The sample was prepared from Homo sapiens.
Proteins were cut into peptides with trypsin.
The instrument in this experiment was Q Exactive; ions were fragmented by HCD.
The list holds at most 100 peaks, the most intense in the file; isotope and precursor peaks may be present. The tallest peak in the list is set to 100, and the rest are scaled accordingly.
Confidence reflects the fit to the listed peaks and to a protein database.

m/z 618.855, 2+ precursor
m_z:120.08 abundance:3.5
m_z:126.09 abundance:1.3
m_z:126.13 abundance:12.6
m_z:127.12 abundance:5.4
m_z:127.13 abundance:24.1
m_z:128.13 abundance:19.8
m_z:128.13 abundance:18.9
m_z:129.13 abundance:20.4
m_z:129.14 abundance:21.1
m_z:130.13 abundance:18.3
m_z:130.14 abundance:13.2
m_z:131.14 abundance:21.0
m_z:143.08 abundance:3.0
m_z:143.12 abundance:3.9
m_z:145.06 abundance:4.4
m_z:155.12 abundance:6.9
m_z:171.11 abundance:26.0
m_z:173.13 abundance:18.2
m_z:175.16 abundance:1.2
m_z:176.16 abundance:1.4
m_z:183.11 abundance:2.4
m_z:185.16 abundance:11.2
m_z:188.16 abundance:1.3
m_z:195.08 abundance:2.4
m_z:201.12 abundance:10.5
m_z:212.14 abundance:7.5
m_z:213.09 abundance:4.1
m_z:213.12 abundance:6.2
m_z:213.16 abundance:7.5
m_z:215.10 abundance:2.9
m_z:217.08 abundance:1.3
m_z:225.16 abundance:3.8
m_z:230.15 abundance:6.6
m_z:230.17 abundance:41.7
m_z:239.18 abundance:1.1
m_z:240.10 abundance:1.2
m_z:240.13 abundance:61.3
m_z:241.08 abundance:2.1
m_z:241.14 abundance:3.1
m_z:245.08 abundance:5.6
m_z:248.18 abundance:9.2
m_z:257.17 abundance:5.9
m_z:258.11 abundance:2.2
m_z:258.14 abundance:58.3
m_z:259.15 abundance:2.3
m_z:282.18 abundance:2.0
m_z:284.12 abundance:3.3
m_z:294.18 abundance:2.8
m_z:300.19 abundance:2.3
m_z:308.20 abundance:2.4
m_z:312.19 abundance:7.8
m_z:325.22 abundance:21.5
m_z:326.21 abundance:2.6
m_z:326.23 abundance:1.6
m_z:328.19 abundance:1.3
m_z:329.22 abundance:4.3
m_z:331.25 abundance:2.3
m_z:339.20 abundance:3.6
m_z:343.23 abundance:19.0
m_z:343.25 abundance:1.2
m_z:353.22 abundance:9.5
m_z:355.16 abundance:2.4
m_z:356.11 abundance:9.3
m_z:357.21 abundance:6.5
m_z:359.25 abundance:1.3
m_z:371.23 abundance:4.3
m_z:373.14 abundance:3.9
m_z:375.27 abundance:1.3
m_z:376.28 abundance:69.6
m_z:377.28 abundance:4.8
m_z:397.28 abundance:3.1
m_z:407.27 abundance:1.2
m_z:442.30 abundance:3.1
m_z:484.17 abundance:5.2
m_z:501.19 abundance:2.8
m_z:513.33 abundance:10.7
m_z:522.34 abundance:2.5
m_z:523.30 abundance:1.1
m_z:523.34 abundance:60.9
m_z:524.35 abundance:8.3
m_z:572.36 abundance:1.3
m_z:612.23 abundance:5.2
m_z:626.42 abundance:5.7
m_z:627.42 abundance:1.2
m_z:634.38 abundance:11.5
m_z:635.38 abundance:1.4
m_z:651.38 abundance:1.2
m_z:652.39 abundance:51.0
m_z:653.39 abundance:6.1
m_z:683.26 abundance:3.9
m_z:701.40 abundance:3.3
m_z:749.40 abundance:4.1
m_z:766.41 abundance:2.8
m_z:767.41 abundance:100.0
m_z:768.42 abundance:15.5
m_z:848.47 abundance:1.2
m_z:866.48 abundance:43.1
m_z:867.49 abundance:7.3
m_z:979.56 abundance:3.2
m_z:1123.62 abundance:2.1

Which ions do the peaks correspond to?
y_1+: 376.28
y_2+: 523.34
y_3+: 652.39
y_4+: 767.41
y_5+: 866.48
y_6+: 979.56
y_8+: 1123.62
b_2+: 171.11
b_3+: 258.14
b_4+: 371.23
y_1-NH3+: 359.25
y_3-H2O+: 634.38
y_4-H2O+: 749.40
y_5-H2O+: 848.47
b_3-H2O+: 240.13
b_4-H2O+: 353.22
a_2+: 143.12
a_3+: 230.15
a_4+: 343.23
int. GS: 145.06
int. SL-CO: 173.13
int. SL-H2O: 183.11
int. LV-CO: 185.16
int. SL: 201.12
int. LV: 213.16
int. VD: 215.10
int. DE-CO: 217.08
int. DE: 245.08
int. SLV-H2O: 282.18
int. SLV: 300.19
int. LVD: 328.19
int. GSLV: 357.21
Imm-F: 120.08
whole tag: 230.17
reporter ion: 126.13
reporter ion: 127.12
reporter ion: 127.13
reporter ion: 128.13
reporter ion: 128.13
reporter ion: 129.13
reporter ion: 129.14
reporter ion: 130.13
reporter ion: 130.14
reporter ion: 131.14
b_3-H2O+ iso1: 241.14
b_3+ iso1: 259.15
y_1+ iso1: 377.28
y_2+ iso1: 524.35
y_3-H2O+ iso1: 635.38
y_3+ iso1: 653.39
y_4+ iso1: 768.42
y_5+ iso1: 867.49

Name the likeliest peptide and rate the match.
LGSLVDEFK[TMT6plex] (prob. 99%)

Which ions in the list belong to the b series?
b2, b3 and b4.

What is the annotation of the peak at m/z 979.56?
Ion: y_6+. m/z: 979.56. Corresponds to the last 6 residues (LVDEFK), charge 1+.

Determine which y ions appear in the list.
y1, y2, y3, y4, y5, y6 and y8.

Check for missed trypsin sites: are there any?
Count: 0.